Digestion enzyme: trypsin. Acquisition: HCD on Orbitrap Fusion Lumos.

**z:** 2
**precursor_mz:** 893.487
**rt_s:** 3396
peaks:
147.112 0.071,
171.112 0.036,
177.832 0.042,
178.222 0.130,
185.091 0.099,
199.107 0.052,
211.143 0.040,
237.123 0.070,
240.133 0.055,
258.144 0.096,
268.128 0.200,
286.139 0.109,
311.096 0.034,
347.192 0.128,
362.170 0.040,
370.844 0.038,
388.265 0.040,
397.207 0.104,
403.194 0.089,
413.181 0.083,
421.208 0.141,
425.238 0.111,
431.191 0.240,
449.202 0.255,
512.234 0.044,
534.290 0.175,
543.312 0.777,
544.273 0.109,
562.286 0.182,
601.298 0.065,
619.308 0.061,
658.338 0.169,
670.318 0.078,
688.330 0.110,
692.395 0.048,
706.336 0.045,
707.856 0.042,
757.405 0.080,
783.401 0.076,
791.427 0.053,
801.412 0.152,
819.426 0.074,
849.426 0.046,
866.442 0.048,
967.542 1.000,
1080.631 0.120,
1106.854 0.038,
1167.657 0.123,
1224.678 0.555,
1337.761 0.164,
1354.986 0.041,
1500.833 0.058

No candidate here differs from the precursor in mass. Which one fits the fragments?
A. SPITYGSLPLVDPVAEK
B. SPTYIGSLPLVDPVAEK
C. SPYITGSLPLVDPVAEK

Option B. b and y ions matched: 14 for A, 18 for B and 14 for C.

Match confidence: 99%
Matched peaks: 147.112 is y1; 171.112 is int IG; 185.091 is b2; 199.107 is int PT; 211.143 is int LP; 258.144 is a3; 268.128 is b3-18; 286.139 is b3; 347.192 is y3; 362.170 is int PTY; 397.207 is int PVAE; 421.208 is a4; 425.238 is int PLVD; 431.191 is b4-18; 449.202 is b4; 534.290 is a5; 543.312 is y5; 544.273 is b5-18; 562.286 is b5; 601.298 is b6-18; 619.308 is b6; 658.338 is y6; 688.330 is b7-18; 706.336 is b7; 757.405 is y7; 791.427 is a8; 801.412 is b8-18; 819.426 is b8; 967.542 is y9; 1080.631 is y10; 1167.657 is y11; 1224.678 is y12; 1337.761 is y13; 1500.833 is y14